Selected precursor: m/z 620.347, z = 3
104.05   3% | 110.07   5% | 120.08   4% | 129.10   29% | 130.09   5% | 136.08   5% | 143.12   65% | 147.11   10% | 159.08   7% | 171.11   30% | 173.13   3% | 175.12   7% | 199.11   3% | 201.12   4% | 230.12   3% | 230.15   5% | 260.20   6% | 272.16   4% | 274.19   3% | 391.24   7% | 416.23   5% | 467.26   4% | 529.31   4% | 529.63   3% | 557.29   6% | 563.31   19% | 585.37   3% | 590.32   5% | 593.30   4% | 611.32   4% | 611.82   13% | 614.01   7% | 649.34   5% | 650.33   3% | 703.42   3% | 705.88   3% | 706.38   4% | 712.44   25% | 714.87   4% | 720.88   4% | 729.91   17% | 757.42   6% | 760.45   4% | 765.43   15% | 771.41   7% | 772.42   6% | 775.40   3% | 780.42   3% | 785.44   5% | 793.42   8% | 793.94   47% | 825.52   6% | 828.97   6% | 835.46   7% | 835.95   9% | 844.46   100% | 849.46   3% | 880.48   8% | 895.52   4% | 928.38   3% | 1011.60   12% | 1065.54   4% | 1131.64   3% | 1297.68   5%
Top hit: VCLALRQPSMGPVFGRK
Assignment confidence: strong, 90%
Close rivals: none
Mods: none; Chemical formula: C82H139N25O20S2; Share of listed intensity explained: 12%; Bonds covered: 5 of 16; From protein: Formate--tetrahydrofolate ligase (fhs, B2UN63); Residues: 94-110; Species: Akkermansia muciniphila; Order not shown by the fragments: A4-G11, P12-R16
Labelled peaks:
104.05	imm. M
120.08	imm. F
129.10	y1-18
130.09	y1-17
147.11	y1
703.42	y6
772.42	y14^2
828.97	y15^2
880.48	y16^2
Probable co-eluting peptide: AVTGAGNRPLKSLSDMLK, 3+, precursor 620.01. Ions: b2 171.11, y2 260.20, b3 272.16, y3 391.24, y5 593.30, y6 706.38, y10 1131.64

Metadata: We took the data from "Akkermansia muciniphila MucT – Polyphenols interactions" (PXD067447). The material is from Akkermansia muciniphila ATCC BAA-835. Enzymatic digestion was performed using trypsin. Instrument: Orbitrap Exploris 480 (fragmentation by HCD).